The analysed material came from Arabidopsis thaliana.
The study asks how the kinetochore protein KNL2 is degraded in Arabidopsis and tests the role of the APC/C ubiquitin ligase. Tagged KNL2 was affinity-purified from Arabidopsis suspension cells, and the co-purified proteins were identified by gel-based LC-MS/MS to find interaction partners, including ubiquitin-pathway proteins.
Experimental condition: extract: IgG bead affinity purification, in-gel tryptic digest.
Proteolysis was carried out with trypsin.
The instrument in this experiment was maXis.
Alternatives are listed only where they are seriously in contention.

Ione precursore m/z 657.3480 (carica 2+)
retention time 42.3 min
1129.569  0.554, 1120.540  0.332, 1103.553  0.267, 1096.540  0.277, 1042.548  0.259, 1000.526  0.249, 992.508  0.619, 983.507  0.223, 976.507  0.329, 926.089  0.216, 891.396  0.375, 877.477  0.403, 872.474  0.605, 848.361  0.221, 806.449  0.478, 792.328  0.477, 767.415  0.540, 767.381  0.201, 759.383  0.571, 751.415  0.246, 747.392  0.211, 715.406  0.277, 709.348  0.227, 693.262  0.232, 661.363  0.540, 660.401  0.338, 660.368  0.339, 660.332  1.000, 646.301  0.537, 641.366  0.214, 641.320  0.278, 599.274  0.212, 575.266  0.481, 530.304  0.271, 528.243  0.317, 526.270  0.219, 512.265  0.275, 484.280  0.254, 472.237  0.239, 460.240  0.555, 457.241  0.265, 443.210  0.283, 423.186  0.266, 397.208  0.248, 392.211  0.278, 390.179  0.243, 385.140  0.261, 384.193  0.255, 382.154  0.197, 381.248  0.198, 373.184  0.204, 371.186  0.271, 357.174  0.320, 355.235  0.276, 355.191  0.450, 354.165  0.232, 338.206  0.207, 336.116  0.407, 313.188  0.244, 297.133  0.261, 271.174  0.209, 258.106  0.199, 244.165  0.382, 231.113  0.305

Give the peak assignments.
244.165,y2+
460.240,y4+
575.266,y5+
646.301,y6+
759.383,y7+
872.474,y8+
1000.526,y9+
1129.569,y10+
355.191,y3-H2O+
443.210,y4-NH3+
371.186,y7-H2O++
983.507,y9-NH3+
355.235,int(QLL)

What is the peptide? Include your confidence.
ALEQLLADSEPK (99%)

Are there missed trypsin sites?
No site was missed.